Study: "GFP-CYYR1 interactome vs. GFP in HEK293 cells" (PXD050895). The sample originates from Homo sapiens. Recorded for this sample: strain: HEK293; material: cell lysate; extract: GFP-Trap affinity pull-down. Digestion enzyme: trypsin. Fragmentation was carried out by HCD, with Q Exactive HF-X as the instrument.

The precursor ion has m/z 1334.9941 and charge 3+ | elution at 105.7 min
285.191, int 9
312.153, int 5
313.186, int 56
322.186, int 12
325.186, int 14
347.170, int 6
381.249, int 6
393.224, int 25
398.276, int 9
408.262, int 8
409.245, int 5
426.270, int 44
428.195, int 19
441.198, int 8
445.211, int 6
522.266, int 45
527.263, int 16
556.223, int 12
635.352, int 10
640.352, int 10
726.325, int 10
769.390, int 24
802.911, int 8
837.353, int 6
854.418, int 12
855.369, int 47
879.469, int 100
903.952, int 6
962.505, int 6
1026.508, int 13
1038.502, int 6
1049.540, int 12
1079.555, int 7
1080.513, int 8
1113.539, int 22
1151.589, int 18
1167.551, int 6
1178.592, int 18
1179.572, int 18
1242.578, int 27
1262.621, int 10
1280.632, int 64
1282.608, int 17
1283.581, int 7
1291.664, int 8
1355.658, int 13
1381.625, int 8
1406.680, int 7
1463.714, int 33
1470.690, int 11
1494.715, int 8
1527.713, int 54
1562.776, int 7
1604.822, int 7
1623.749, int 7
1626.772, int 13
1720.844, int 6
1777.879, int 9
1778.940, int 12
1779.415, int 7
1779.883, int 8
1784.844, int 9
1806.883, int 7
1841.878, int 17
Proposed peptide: QALIPVDEDGLEPQVCVIELGGTVGDIESM[Oxidation]PFIEAFR - 0.99
Mods: oxidation on M30
Formula: C177H280N42O59S2
Precursor mass error: -0.9 ppm
Organism: Homo sapiens
Ions assigned: 879.469 [y7], 1280.632 [b12], 313.186 [b3], 1527.713 [y13], 522.266 [y4], 426.270 [b4], 1463.714 [y13-CH4SO], 1242.578 [y10], 393.224 [y3], 1113.539 [y9], 428.195 [internal-PQVC], 1151.589 [b11], 1841.878 [y17], 527.263 [internal-PQVCV], 325.186 [internal-PQV], 1026.508 [y8], 1626.772 [y14], 1355.658 [y11], 1049.540 [y9-CH4SO], 556.223 [internal-PVDED], 322.186 [y2], 1470.690 [y12], 640.352 [internal-PQVCVI], 635.352 [y5], 1262.621 [b12-H2O], 1777.879 [y17-CH4SO], 398.276 [a4], 285.191 [a3], 1784.844 [y16], 408.262 [b4-H2O], 1291.664 [y11-CH4SO], 441.198 [internal-PVDE], 1562.776 [y14-CH4SO], 1604.822 [b15], 1806.883 [b17], 1720.844 [y16-CH4SO], 962.505 [y8-CH4SO], 445.211 [internal-CVIE], 1038.502 [b10], 312.153 [internal-PVD], 409.245 [b4-NH3]